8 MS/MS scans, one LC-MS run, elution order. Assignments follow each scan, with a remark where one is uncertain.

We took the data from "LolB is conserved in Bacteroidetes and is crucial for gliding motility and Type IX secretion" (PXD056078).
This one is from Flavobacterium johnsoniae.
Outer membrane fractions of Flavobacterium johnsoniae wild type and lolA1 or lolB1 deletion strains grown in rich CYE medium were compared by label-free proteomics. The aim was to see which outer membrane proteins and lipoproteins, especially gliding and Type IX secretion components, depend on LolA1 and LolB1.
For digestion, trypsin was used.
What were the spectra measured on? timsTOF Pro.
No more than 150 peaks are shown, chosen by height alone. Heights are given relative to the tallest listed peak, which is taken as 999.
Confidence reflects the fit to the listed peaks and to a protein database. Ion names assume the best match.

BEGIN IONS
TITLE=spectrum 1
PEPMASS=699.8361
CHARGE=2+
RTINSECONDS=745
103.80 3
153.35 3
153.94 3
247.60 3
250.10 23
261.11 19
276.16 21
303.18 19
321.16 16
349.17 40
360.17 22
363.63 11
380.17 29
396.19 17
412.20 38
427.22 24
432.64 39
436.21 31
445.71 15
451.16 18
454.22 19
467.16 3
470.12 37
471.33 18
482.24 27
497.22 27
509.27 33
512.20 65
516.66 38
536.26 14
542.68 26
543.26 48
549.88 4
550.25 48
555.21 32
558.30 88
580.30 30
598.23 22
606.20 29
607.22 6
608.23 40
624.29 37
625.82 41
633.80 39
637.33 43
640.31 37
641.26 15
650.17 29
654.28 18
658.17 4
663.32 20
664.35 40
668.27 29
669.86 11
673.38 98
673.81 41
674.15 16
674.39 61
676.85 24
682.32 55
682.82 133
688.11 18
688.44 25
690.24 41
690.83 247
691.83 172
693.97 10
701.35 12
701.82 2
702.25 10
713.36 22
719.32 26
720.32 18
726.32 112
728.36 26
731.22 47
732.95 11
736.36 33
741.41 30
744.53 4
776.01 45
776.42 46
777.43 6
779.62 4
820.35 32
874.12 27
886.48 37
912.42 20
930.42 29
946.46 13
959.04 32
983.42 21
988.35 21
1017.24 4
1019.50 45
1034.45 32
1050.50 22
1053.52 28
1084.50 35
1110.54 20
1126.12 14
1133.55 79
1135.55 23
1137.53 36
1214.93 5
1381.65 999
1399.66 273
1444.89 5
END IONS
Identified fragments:
349.17	y3 +SKD
436.21	y4 +S
550.25	y5 +N
776.42	y7 +LI
1019.50	y9 +QD
1133.55	y10 +N
380.17	b3 +QHN
482.24	b8++
1050.50	b9 +S
1137.53	b10 +S
719.32	b6-NH3
690.83	prec-H2O++
720.32	b6-NH3 isotope
Ranking:
1. QHNQDLINSSKD, 0.80
2. anything else, 0.20

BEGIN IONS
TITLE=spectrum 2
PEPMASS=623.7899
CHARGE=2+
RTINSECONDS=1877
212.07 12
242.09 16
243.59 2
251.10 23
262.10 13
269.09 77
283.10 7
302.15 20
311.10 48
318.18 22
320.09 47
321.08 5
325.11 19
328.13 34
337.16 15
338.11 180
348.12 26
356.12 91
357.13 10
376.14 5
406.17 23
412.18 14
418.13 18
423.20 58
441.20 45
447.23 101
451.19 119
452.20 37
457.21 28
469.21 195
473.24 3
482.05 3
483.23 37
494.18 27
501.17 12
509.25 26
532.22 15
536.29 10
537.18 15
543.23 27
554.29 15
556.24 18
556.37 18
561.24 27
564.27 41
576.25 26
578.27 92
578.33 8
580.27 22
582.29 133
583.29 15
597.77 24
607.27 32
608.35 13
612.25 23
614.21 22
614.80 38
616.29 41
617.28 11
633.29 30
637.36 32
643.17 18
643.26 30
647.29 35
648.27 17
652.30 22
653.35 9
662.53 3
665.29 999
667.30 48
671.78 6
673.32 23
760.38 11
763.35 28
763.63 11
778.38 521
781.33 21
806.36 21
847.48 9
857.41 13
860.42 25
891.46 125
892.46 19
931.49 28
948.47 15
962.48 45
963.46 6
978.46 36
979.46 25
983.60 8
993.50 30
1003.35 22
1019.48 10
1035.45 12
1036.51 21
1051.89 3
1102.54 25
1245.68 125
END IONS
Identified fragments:
318.18	y3 +NGK
578.27	y5 +ME
665.29	y6 +S
778.38	y7 +I
891.46	y8 +L
212.07	b2 +N[-17.0265]N
269.09	b3 +G
356.12	b4 +S
469.21	b5 +L
582.29	b6 +I
561.24	y5-NH3
647.29	y6-H2O
648.27	y6-NH3
760.38	y7-H2O
509.25	y10-H2O++
338.11	b4-H2O
451.19	b5-H2O
564.27	b6-H2O
652.30	b7-NH3
554.29	a6
348.12	SME internal
583.29	b6 isotope
892.46	y8 isotope
Ranking:
1. N[-17.0265]NGSLISMENGK, 0.35
2. NN[-17.0265]GSLISMENGK, 0.35
3. anything else, 0.30

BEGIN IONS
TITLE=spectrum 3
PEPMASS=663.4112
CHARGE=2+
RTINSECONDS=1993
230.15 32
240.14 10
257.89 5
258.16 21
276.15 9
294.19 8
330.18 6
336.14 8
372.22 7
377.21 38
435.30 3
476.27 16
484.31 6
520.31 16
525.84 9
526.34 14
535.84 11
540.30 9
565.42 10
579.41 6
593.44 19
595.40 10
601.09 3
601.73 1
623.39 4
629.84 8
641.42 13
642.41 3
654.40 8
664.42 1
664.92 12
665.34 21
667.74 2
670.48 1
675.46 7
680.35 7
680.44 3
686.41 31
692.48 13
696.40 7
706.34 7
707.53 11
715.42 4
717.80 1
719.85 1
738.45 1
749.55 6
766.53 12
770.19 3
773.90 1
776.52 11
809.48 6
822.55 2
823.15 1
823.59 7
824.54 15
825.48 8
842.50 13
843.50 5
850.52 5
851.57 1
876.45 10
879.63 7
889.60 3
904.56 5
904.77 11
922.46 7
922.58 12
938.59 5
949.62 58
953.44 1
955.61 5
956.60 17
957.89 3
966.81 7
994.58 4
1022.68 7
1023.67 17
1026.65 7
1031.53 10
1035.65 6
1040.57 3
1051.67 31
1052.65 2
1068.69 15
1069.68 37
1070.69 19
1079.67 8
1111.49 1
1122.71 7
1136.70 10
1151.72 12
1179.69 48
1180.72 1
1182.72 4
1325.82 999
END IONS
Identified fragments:
276.15	y2 +EK
377.21	y3 +T
476.27	y4 +V
686.41	y6 +PI
842.50	y7 +R
955.61	y8 +I
1068.69	y9 +I
484.31	b4
949.62	b8
525.84	b9++ +T
1179.69	b10 +E
825.48	y7-NH3
526.34	y9-NH3++
240.14	b2-H2O
623.39	b5-NH3
230.15	a2
1151.72	a10
654.40	prec-H2O++
1325.82	prec
843.50	y7 isotope
Ranking:
1. [+57.0215]-SIIIRPIVTEK, 0.70
2. anything else, 0.30

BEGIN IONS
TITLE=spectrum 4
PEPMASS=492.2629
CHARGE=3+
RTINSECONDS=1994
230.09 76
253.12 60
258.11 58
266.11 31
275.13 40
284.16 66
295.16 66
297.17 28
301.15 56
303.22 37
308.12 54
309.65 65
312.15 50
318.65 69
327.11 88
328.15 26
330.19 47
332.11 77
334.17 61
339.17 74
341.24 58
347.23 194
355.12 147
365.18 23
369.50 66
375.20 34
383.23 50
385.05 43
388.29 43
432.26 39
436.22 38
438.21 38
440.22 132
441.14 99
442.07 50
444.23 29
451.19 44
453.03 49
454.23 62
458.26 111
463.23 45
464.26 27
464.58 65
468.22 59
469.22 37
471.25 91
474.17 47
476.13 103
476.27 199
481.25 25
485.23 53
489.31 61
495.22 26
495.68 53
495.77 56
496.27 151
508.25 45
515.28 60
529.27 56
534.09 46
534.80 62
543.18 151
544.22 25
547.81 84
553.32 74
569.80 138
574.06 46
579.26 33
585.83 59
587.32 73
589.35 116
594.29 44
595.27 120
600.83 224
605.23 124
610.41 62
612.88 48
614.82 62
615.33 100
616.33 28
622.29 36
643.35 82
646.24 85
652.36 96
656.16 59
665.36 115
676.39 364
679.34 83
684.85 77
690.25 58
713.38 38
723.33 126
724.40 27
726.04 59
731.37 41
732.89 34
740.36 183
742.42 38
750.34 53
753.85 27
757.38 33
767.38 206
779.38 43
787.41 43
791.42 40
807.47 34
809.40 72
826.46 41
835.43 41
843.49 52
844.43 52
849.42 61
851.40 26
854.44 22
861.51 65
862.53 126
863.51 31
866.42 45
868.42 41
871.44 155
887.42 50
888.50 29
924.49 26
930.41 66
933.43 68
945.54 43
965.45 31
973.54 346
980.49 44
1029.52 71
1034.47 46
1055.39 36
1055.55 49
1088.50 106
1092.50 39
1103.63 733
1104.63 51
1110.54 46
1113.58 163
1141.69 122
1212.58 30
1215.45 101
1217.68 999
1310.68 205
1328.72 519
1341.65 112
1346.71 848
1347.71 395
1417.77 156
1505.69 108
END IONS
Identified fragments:
347.23	y3 +SLK
476.27	y4 +E
589.35	y5 +L
676.39	y6 +S
861.51	y7 +K[+57.0215]
495.77	y8++ +E
1103.63	y9 +L
1217.68	y10 +N
1346.71	y11 +E
1417.77	y12 +A
258.11	b3 +GAE
485.23	b5 +NL
458.26	y4-H2O
330.19	y6-NH3++
843.49	y7-H2O
973.54	y8-NH3
600.83	y10-NH3++
1328.72	y11-H2O
355.12	b4-NH3
868.42	b8-H2O
1110.54	b10-H2O
1310.68	b12-H2O
515.28	LEK[+57.0215]S internal
1104.63	y9 isotope
1347.71	y11 isotope
Ranking:
1. GAENLEK[+57.0215]SLESLK, 0.75
2. anything else, 0.25

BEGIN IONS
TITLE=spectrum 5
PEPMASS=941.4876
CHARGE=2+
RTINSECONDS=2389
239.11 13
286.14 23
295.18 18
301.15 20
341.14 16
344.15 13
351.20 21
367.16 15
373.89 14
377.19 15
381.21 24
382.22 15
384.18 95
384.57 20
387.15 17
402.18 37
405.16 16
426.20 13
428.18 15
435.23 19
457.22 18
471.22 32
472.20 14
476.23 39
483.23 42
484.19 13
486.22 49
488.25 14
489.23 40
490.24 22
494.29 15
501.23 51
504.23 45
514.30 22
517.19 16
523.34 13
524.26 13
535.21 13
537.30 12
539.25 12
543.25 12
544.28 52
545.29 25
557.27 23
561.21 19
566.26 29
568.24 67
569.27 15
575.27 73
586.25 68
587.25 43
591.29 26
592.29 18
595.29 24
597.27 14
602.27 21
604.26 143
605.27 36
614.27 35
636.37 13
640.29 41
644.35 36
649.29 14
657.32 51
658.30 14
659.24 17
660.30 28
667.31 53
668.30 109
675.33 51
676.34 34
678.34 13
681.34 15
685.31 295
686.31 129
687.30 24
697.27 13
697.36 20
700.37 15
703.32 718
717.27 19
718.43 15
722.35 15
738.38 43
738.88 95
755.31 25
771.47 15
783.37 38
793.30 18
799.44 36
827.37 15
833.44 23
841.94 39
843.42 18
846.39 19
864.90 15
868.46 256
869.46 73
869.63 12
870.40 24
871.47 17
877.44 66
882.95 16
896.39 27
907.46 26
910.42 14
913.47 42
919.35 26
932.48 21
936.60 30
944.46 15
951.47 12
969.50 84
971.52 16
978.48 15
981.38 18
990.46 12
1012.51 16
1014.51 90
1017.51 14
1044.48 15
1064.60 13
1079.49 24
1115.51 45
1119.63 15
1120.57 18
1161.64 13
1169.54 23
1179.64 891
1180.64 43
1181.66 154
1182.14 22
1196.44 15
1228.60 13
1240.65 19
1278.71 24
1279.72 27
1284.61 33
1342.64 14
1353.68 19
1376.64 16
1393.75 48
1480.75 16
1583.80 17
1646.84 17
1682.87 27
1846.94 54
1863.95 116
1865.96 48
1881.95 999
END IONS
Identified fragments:
381.21	y3 +SFK
544.28	y4 +Y
700.37	y6 +GV
868.46	y8 +PA
969.50	y9 +T
1179.64	y11 +PI
1278.71	y12 +V
1393.75	y13 +D
697.36	y13++
1480.75	y14 +S
1682.87	y16 +TT
841.94	y16++
301.15	b3 +AQT
489.23	b5 +TS
604.26	b6 +D
703.32	b7 +V
913.47	b9 +PI
1014.51	b10 +T
1161.64	y11-H2O
833.44	y16-NH3++
384.18	b4-H2O
471.22	b5-H2O
472.20	b5-NH3
586.25	b6-H2O
685.31	b7-H2O
675.33	a7
932.48	prec-H2O++
405.16	TTSD internal
488.25	PAGVY internal
537.30	PITPAG internal
545.29	y4 isotope
587.25	b6-H2O isotope
605.27	b6 isotope
676.34	a7 isotope
869.46	y8 isotope
1180.64	y11 isotope
1279.72	y12 isotope
Ranking:
1. AQTTSDVPITPAGVYSFK, 0.99
Matched intensity: 46%
From protein: Outer membrane protein beta-barrel domain-containing protein (Fjoh_1311, A5FKD0)

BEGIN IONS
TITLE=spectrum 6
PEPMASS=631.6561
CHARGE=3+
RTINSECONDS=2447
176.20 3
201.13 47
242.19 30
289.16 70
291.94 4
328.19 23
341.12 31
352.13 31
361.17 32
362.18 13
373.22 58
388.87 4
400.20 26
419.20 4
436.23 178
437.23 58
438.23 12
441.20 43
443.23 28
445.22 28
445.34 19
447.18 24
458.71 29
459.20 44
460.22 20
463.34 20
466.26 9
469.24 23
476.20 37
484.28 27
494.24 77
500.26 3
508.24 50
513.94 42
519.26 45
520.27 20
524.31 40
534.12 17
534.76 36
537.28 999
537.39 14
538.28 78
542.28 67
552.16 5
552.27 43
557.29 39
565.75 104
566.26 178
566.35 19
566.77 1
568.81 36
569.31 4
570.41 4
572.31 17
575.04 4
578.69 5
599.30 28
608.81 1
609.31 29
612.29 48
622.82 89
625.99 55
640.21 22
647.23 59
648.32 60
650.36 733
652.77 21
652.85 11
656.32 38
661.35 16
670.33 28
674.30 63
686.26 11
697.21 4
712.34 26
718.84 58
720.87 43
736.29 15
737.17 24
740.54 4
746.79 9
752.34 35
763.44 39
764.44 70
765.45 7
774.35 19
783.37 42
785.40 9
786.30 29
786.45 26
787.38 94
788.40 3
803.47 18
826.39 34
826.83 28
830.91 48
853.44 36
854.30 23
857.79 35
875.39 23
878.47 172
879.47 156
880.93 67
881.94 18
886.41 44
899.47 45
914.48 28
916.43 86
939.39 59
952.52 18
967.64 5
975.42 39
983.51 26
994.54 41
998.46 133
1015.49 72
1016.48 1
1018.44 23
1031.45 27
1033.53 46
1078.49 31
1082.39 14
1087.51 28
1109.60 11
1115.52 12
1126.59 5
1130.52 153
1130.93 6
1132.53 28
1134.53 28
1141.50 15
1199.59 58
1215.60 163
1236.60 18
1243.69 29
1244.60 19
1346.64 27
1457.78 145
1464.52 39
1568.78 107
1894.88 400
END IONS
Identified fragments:
289.16	y3 +GGR
436.23	y4 +F
537.28	y5 +T
650.36	y6 +I
763.44	y7 +I
878.47	y8 +D
826.39	y15++
242.19	b2 +LK
484.28	b4 +NQ
599.30	b5 +N[+0.9840]
787.38	b7 +GM
916.43	b8 +E
458.71	b8++
1015.49	b9 +V
508.24	b9++
1130.52	b10 +D
565.75	b10++
419.20	y4-NH3
519.26	y5-H2O
373.22	y7-H2O++
998.46	b9-NH3
670.33	b12-NH3++
720.87	b13-NH3++
625.99	prec-NH3+++
328.19	VDI internal
538.28	y5 isotope
879.47	y8 isotope
Ranking:
1. LKNQN[+0.9840]GMEVDIITFGGR, 0.85
2. anything else, 0.15
Matched intensity: 47%
From protein: Aldose 1-epimerase (SAMN05444388_101827, A0A1M5HE80)

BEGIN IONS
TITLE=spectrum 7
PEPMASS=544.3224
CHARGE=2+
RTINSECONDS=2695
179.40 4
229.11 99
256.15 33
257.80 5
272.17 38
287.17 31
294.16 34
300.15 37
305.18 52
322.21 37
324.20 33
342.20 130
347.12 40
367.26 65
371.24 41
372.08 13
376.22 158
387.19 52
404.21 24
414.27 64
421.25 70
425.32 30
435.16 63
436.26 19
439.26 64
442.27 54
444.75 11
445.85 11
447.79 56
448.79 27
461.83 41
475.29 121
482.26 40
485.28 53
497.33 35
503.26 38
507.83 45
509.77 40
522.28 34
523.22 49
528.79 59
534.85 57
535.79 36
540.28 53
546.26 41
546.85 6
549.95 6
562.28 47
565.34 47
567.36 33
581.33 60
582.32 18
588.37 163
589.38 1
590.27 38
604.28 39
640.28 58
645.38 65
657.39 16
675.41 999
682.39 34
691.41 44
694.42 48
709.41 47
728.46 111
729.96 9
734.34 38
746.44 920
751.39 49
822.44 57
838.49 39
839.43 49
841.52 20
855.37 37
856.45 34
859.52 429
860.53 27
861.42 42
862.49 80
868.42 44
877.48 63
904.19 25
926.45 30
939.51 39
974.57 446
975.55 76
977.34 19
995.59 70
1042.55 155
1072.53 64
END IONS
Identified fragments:
305.18	y3 +GTK
376.22	y4 +A
475.29	y5 +V
588.37	y6 +L
675.41	y7 +S
746.44	y8 +A
859.52	y9 +L
974.57	y10 +D
229.11	b2 +LD
342.20	b3 +L
287.17	y3-H2O
657.39	y7-H2O
841.52	y9-H2O
421.25	y9-H2O++
482.26	b5-H2O
694.42	b7-H2O
300.15	DLA internal
589.38	y6 isotope
860.53	y9 isotope
Ranking:
1. LDLASLVAGTK, 0.99
Matched intensity: 55%

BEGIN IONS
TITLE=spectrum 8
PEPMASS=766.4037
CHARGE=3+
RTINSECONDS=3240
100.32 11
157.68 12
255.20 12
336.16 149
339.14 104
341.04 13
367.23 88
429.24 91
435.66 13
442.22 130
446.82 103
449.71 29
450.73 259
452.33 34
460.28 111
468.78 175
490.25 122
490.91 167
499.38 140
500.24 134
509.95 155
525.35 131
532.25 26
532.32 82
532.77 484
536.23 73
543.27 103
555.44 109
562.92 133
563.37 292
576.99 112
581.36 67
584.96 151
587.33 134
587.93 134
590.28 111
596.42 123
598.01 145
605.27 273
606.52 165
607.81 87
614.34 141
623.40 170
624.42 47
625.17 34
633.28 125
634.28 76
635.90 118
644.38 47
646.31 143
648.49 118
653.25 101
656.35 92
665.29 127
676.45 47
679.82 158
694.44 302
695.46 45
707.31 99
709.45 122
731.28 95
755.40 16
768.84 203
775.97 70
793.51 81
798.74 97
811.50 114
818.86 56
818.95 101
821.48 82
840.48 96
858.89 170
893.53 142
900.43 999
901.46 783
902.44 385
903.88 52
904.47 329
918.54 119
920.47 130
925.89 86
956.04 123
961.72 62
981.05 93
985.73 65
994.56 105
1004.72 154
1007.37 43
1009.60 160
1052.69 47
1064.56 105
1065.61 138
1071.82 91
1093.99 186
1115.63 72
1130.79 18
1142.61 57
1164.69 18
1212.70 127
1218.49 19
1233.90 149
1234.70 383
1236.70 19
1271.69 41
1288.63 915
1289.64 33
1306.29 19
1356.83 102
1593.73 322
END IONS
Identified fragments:
633.28	y5
900.43	y8 +PGL
450.73	y8++
532.25	y9++ +Y
1288.63	y12 +PGA
367.23	b4
581.36	b6 +LT
694.44	b7 +L
793.51	b8 +V
1009.60	b10 +DT
1234.70	b13 +PGA
676.45	b7-H2O
634.28	y5 isotope
1289.64	y12 isotope
Ranking:
1. GIPVLTLVDTPGAYPGLEAEER, 0.75
2. anything else, 0.25